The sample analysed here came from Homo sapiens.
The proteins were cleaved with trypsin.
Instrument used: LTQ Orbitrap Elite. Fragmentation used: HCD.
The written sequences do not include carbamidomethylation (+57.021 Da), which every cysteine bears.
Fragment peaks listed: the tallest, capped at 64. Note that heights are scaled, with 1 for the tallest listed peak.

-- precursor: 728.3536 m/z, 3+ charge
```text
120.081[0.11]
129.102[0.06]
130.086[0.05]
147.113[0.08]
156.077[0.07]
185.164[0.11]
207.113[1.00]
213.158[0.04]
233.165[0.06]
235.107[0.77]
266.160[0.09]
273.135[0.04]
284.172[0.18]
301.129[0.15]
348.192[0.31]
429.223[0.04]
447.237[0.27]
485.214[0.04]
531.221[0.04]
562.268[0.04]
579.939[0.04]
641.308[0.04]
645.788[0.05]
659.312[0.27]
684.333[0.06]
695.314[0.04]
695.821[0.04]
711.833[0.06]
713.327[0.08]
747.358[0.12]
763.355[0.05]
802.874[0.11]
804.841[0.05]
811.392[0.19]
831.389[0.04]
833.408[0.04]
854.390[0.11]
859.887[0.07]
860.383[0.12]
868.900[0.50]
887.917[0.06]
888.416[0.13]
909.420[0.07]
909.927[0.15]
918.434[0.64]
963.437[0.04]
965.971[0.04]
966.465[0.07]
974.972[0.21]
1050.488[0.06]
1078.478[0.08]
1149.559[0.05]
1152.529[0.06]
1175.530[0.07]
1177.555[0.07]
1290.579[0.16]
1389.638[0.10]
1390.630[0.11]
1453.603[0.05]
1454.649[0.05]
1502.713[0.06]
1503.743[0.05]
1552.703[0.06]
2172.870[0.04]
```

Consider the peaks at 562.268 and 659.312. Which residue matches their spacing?
The observed gap, 97.044, agrees with the residue mass of proline (P), 97.053.

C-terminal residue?
K, that is, lysine.

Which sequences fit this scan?
SFIVDQANRPHCVPDYHK (high)

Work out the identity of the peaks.
120.081 = imm(F) | 129.102 = y1-H2O | 130.086 = y1-NH3 | 147.113 = y1 | 185.164 = int IV-CO | 207.113 = a2 | 213.158 = int IV | 235.107 = b2 | 266.160 = y2-H2O | 273.135 = int YH-CO | 284.172 = y2 | 301.129 = int YH | 348.192 = b3 | 429.223 = y3-H2O | 447.237 = y3 | 562.268 = y4 | 641.308 = y5-H2O | 659.312 = y5 | 711.833 = y11 2+ | 713.327 = b12 2+ | 747.358 = y12 2+ | 802.874 = b14-NH3 2+ | 811.392 = b14 2+ | 859.887 = y14-H2O 2+ | 860.383 = b15-NH3 2+ | 868.900 = b15 2+ | 909.420 = y15-H2O 2+ | 909.927 = y15-NH3 2+ | 918.434 = y15 2+ | 965.971 = y16-H2O 2+ | 966.465 = y16-NH3 2+ | 974.972 = y16 2+ | 1152.529 = y9

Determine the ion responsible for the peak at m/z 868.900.
The ion b15 2+ gives the peak at m/z 868.900; it corresponds to the first 15 residues (SFIVDQANRPHCVPD), charge 2+.

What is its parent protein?
Zyxin (ZYX, Q15942), residues 481 to 498.